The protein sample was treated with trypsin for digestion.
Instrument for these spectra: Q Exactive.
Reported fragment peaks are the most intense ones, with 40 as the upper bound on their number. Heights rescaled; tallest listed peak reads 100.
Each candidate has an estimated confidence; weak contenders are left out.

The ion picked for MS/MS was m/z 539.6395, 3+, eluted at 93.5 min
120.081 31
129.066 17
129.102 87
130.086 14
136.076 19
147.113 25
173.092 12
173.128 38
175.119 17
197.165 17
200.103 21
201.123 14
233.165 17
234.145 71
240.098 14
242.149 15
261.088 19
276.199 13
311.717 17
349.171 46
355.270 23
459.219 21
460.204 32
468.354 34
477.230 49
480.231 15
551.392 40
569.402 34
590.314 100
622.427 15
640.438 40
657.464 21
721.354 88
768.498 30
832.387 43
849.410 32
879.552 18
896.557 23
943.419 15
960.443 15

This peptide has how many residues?
The peptide is 14 residues long.

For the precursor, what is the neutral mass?
1615.897 Da, from (m/z − 1.00728) × 3.

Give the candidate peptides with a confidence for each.
* KLLLTAQQMLQDSK	99%

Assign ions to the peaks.
147.113 y1+, 234.145 y2+, 349.171 y3+, 477.230 y4+, 590.314 y5+, 721.354 y6+, 849.410 y7+, 355.270 b3+, 468.354 b4+, 569.402 b5+, 640.438 b6+, 768.498 b7+, 896.557 b8+, 129.102 y1-H2O+, 130.086 y1-NH3+, 459.219 y4-H2O+, 460.204 y4-NH3+, 832.387 y7-NH3+, 960.443 y8-NH3+, 480.231 y8-H2O++, 551.392 b5-H2O+, 276.199 b5-H2O++, 622.427 b6-H2O+, 311.717 b6-H2O++, 173.092 int TA, 200.103 int AQ, 242.149 int LQ

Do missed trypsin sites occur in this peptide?
missed=1; after K1.